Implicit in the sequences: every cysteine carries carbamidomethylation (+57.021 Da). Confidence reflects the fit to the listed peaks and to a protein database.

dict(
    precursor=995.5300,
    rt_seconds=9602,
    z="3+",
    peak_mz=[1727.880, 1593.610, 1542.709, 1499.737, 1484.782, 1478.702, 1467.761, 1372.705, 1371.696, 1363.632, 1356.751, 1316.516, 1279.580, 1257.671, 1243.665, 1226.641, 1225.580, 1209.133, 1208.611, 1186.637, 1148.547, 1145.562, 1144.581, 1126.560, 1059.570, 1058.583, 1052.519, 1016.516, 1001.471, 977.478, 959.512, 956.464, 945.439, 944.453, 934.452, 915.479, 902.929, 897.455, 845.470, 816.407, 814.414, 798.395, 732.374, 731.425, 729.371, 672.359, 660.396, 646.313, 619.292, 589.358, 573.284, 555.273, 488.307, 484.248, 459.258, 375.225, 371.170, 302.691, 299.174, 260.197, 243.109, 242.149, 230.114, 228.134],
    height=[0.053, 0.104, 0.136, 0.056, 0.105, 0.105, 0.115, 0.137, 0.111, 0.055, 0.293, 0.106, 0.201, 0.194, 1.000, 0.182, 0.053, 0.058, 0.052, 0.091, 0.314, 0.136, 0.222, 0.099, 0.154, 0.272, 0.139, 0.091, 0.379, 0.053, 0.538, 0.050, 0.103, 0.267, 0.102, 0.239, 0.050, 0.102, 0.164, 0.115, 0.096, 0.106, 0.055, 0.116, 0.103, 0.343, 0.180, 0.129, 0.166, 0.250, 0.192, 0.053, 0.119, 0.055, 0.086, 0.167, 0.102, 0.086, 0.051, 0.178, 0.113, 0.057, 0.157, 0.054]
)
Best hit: KEESVVGSVTQLNQQIGQVNNAATLDLK with an M+1 precursor
Posterior probability: 90%
Competing matches: none in contention
Modified residues: none
Formula: C126H215N37O46
Matched intensity: 65%
Bonds covered: 22 of 27
Organism: Homo sapiens
Precursor neutral mass: 2983.568 Da (M+1 peak)
Order not shown by the fragments: K1-V5, L27-K28
Annotated peaks: 1243.665 (y12), 959.512 (y9), 672.359 (b6), 1356.751 (y13), 1058.583 (y10), 589.358 (y5), 915.479 (b9), 1144.581 (b11), 1257.671 (b12), 573.284 (b5), 1226.641 (y12-NH3), 660.396 (y6), 260.197 (y2), 375.225 (y3), 845.470 (y8), 230.114 (int(TQ)), 1372.705 (b13 13C), 488.307 (y4), 731.425 (y7), 816.407 (b8), 1467.761 (y14-NH3), 243.109 (int(NQ)), 1371.696 (b13), 798.395 (b8-H2O), 1484.782 (y14), 729.371 (b7), 897.455 (b9-H2O), 1126.560 (b11-H2O), 814.414 (b15++), 1016.516 (b10), 1186.637 (y11), 242.149 (int(QL)), 484.248 (int(QLNQ)), 228.134 (int(LN)), 555.273 (b5-H2O)

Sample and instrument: The sample derives from Homo sapiens. The proteins were cleaved with trypsin. Fragment ions were generated by HCD.